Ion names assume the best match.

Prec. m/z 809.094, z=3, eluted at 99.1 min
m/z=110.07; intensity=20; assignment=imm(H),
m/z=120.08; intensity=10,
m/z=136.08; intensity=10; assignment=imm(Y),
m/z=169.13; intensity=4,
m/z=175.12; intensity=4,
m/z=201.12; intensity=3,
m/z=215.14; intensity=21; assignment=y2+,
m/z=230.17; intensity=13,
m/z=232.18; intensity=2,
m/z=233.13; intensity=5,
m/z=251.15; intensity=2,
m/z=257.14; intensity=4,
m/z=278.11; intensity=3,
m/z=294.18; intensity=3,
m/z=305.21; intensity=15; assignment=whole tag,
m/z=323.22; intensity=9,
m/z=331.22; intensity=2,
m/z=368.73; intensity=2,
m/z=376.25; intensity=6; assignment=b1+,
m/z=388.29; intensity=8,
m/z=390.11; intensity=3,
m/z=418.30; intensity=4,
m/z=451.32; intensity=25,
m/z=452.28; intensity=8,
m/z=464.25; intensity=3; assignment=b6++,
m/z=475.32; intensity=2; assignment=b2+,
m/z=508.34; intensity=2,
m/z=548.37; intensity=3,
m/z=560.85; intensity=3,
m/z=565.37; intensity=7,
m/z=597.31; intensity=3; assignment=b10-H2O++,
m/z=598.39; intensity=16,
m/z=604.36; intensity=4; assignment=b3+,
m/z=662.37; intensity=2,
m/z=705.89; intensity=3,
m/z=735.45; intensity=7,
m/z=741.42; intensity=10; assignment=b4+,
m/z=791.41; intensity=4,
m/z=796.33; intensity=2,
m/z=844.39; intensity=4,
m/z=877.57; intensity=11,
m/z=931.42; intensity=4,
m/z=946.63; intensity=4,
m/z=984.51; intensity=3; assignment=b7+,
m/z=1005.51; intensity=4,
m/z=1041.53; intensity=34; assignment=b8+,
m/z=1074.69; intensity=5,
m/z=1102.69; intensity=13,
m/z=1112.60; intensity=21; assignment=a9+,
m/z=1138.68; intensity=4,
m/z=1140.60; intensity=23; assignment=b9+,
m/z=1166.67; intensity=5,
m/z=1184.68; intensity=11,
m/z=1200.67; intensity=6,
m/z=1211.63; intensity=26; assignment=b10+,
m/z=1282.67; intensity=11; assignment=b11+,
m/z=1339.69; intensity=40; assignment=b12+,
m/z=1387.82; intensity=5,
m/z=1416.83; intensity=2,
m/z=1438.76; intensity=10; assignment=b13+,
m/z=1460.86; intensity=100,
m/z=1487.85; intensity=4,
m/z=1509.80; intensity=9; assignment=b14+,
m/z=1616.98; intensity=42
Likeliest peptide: [+304.2071]-AVEHADGGVAAGVAVLDNPYPV (99%)
Modifications: a TMTpro tag on the N-terminus; Elemental formula: C102[13C]7H170N26[15N]2O34; Calculated mass: 2424.2610 Da; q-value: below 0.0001; Order not shown by the fragments: A5-D6, V15-Y20, P21-V22

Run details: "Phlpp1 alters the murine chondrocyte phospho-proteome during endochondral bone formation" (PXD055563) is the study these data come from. The sample comes from Mus musculus. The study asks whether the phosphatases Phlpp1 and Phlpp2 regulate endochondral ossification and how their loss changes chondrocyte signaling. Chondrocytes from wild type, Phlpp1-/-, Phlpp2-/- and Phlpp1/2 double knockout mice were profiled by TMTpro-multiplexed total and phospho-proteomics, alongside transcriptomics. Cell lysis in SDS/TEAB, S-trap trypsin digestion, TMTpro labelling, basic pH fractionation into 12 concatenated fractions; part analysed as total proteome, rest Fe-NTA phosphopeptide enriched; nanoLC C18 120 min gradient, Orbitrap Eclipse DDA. Conditions of this sample: material: chondrocytes; extract: total protein (unenriched); fraction: 06. Digested with trypsin.